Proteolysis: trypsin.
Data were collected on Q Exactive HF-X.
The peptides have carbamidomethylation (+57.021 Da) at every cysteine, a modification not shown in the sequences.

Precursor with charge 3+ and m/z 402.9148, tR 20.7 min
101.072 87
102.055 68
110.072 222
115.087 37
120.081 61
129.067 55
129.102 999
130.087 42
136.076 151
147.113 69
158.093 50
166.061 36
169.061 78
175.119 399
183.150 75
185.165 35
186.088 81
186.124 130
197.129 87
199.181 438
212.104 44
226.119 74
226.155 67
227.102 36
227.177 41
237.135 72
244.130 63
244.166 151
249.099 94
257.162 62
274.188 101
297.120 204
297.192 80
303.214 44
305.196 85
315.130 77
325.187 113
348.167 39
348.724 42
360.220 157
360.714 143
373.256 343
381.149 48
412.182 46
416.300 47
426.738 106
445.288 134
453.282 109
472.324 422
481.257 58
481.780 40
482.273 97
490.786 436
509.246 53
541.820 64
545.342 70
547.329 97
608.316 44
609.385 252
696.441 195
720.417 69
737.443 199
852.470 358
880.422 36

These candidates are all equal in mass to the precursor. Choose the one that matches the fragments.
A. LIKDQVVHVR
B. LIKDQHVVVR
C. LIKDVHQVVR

LIKDQHVVVR (B). Matches among the b and y ions: 10 for A, 12 for B and 9 for C.

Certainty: high, 99%
Peak assignments: 175.12: y1+; 274.19: y2+; 373.26: y3+; 472.32: y4+; 609.39: y5+; 305.20: y5++; 737.44: y6+; 852.47: y7+; 426.74: y7++; 490.79: y8++; 547.33: y9++; 227.18: b2+; 158.09: y1-NH3+; 257.16: y2-NH3+; 720.42: y6-NH3+; 360.71: y6-NH3++; 481.78: y8-H2O++; 482.27: y8-NH3++; 199.18: a2+; 237.14: internal HV; 244.13: internal KD; 381.15: internal DQH; 509.25: internal KDQH; 101.07: Q immonium; 110.07: H immonium